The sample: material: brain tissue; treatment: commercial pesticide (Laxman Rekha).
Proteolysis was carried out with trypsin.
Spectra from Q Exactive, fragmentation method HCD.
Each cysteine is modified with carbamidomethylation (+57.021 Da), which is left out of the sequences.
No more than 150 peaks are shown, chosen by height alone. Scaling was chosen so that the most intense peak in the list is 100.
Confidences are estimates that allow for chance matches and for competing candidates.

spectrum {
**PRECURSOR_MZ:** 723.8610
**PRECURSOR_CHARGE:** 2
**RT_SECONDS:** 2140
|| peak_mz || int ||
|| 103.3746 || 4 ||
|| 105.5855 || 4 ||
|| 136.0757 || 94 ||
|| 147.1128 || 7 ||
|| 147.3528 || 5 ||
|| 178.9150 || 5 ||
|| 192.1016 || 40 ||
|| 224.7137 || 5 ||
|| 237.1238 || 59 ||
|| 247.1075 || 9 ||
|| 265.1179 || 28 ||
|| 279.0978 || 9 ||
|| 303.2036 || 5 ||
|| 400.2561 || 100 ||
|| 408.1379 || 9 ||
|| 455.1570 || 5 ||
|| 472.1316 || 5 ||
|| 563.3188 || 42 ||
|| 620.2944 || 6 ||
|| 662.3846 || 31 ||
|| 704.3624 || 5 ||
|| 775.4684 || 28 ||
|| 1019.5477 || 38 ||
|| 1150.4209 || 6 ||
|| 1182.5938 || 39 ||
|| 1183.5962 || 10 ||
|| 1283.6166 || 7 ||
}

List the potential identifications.
- YTYDELVYPGVK: almost certain

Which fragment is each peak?
m/z 400.26: y4
m/z 136.08: Imm-Y
m/z 237.12: a2
m/z 563.32: y5
m/z 1182.59: y10
m/z 1019.55: y9
m/z 662.38: y6
m/z 265.12: b2
m/z 775.47: y7
m/z 1183.60: y10 M+1
m/z 279.10: int(YD)
m/z 247.11: b2-H2O
m/z 408.14: int(YDE)
m/z 147.11: y1
m/z 303.20: y3

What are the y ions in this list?
y1, y3, y4, y5, y6, y7, y9 and y10.

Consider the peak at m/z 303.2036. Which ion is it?
m/z 303.2036: y3, the last 3 residues (GVK), charge 1+.